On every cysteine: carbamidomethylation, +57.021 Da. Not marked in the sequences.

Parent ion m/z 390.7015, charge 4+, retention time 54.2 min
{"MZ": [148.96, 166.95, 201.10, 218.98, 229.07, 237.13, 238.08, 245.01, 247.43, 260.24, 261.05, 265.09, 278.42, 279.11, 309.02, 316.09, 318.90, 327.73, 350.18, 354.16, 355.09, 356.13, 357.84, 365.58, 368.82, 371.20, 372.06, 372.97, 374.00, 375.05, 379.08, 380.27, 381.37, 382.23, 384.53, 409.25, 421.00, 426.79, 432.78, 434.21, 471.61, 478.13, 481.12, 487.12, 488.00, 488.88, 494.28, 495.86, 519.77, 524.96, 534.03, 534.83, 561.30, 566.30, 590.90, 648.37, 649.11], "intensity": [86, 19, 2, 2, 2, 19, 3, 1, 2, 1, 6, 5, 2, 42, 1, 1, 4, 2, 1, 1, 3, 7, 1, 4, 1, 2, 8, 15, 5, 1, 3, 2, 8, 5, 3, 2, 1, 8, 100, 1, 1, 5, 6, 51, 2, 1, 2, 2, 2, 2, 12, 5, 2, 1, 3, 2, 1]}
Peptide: TYDLLHADHLFSK
Chance of being right: 0.99
Bonds covered: 5 of 12; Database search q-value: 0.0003; Measured neutral mass: 1558.777 Da; Order not shown by the fragments: D3-H6, A7-H9, F11-K13
Annotation: 237.13: a2+, 265.09: b2+, 372.06: b6++, 381.37: y3+, 409.25: y7++, 432.78: y11+++, 487.12: y12+++, 534.03: b9++

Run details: Enzymatic digestion was performed using trypsin. Fragment ions were generated by CID. Fragment tolerance: 0.5 m/z.